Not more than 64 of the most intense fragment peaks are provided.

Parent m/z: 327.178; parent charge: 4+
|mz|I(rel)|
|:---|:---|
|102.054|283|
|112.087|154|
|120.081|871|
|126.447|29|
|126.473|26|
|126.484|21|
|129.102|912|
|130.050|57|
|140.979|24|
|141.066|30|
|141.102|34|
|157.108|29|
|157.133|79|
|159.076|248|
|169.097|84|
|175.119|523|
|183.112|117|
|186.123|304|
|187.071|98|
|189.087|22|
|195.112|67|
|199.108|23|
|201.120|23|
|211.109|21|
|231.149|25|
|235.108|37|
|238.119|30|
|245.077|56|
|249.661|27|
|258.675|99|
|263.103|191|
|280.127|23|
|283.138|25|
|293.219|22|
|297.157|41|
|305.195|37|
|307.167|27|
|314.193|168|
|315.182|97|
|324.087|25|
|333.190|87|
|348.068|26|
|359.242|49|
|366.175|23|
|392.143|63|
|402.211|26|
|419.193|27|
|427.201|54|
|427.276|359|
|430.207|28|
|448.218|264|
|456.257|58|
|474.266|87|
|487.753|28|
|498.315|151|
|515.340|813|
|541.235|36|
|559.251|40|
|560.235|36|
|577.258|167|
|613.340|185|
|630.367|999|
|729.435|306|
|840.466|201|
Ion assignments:
175.119,y1+
515.340,y4+
630.367,y5+
729.435,y6+
186.123,b2+
333.190,b3+
448.218,b4+
577.258,b5+
157.108,y1-H2O+
314.193,y2-NH3+
427.276,y3-NH3+
498.315,y4-NH3+
249.661,y4-NH3++
613.340,y5-NH3+
840.466,y7-H2O+
169.097,b2-NH3+
315.182,b3-H2O+
430.207,b4-H2O+
559.251,b5-H2O+
560.235,b5-NH3+
280.127,b5-H2O++
305.195,a3+
159.076,DA-CO internal
187.071,DA internal
235.108,FD-CO internal
245.077,DE internal
263.103,FD internal
392.143,FDE internal
456.257,DALR internal
102.054,imm. E
112.087,imm. R-NH3
120.081,imm. F
Peptide call: GKFDEVDALRR, probability 99%
Modifications: none; Elemental formula: C56H92N18O18; Calculated monoisotopic mass: 1304.6837 Da; Matched intensity: 77%; Bonds covered: 7 of 10; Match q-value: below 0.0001; Source protein: Pre-rRNA-processing protein TSR2 (SMACR_06330, A0A8S8ZYW5); Protein's organism: Sordaria macrospora; Neutral mass: 1304.683 Da; Stretches of unproven order: G1-K2, A8-R10

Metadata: Organism of origin: Sordaria macrospora. Recorded for this sample: strain: R19027 (wild type); genotype: wild type; genome: PRJNA391581; material: mycelium; time: 7 days; medium: BMM liquid medium; method: trypsin digestion, pH 8. Protease for the digest: trypsin.